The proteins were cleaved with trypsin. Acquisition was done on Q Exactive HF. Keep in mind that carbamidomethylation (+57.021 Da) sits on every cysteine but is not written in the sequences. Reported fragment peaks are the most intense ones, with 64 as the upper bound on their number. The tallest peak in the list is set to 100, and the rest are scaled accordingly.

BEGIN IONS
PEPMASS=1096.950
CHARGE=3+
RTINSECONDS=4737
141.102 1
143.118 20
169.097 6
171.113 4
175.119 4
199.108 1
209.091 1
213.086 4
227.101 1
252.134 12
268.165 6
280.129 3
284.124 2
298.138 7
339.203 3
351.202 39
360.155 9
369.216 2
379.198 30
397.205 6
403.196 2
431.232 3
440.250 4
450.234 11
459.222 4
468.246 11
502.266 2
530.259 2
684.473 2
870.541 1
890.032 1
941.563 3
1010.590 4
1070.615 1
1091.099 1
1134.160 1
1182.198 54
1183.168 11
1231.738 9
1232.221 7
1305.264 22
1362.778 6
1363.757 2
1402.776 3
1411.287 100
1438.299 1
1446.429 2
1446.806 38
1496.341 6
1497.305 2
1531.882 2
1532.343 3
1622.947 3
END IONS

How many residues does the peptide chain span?
Number of residues: 31.

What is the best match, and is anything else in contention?
* EPAVAPDFVPFVQLRPLSALAEAGEAVLLLR (confident)

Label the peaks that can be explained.
1411.287 is y_26++ | 1182.198 is y_22++ | 1446.806 is y_27++ | 379.198 is b_4-H2O | 1305.264 is y_24++ | 143.118 is int. AV-CO | 450.234 is b_5-H2O | 468.246 is b_5 | 1231.738 is y_23++ | 360.155 is int. PDF | 298.138 is b_3 | 268.165 is int. PAV | 1496.341 is y_28++ | 1362.778 is y_25++ | 397.205 is b_4 | 169.097 is int. PA | 440.250 is a_5 | 175.119 is y_1 | 213.086 is int. PD | 171.113 is int. AV | 459.222 is int. PDFV | 1010.590 is y_19++ | 941.563 is y_9 | 280.129 is b_3-H2O | 1402.776 is y_26-NH3++ | 339.203 is int. PAVA | 1622.947 is y_16 | 1531.882 is y_29++ | 684.473 is y_6 | 284.124 is int. APD | 199.108 is a_2 | 870.541 is y_8 | 141.102 is int. PA-CO | 209.091 is b_2-H2O | 1438.299 is y_27-NH3++ | 227.101 is b_2 | 890.032 is y_17++ | 1070.615 is y_10

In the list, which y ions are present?
y1, y6, y8, y9, y10, y16, y17, y19, y22, y23, y24, y25, y26, y27, y28 and y29.

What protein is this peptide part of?
Uncharacterized protein KIAA2013 (KIAA2013, Q8IYS2), residues 115 to 145.

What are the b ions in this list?
b2, b3, b4 and b5.